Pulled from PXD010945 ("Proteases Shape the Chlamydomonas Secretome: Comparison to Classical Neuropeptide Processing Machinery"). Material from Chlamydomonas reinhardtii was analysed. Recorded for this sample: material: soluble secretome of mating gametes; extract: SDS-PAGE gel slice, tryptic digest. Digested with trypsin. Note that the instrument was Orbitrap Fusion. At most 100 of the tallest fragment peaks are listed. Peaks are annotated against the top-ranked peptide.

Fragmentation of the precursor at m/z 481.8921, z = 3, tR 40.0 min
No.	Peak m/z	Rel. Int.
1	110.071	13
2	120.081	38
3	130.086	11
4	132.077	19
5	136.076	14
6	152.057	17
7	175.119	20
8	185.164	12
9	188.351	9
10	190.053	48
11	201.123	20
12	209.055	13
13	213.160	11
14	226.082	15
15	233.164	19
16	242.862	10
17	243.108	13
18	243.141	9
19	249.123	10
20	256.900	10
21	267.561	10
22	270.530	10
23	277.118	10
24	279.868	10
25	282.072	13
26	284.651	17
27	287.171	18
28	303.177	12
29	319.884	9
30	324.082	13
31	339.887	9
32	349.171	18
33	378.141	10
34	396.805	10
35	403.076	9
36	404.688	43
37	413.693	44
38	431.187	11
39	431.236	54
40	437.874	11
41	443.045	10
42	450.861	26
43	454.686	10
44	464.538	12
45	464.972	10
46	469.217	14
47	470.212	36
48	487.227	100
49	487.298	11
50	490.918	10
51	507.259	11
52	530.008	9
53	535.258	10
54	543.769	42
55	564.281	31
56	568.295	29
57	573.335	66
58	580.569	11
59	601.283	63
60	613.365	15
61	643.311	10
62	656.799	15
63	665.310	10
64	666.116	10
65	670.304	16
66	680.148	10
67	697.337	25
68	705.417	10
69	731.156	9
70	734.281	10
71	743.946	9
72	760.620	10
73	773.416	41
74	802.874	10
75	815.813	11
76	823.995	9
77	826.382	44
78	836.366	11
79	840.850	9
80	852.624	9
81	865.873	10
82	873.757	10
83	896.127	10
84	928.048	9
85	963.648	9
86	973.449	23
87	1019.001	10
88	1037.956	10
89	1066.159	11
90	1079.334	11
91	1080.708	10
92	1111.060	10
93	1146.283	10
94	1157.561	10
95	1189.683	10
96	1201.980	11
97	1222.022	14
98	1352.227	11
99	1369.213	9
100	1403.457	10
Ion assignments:
immonium H: 110.071
immonium F: 120.081
y1: 175.119
b2-NH3: 226.082
b2: 243.108
y4^2+: 284.651
y2: 303.177
y5^2+: 349.171
y6-H2O^2+: 404.688
y6^2+: 413.693
y3: 431.236
y7^2+: 487.227
y8-NH3^2+: 535.258
y8^2+: 543.769
y4: 568.295
y9^2+: 601.283
y10-NH3^2+: 656.799
y10^2+: 665.310
y5: 697.337
y6: 826.382
y7: 973.449
Peptide candidates: {"NQDLFEEHQQR": 0.99}
Modifications: none
Mass error: +0.4 ppm
Bonds covered: 10 of 10
Protein: RBR-type E3 ubiquitin transferase (CHLRE_17g721950v5, A0A2K3CQD1)
Taxon: Chlamydomonas reinhardtii
Observed mass: 1442.654 Da
Order not shown by the fragments: none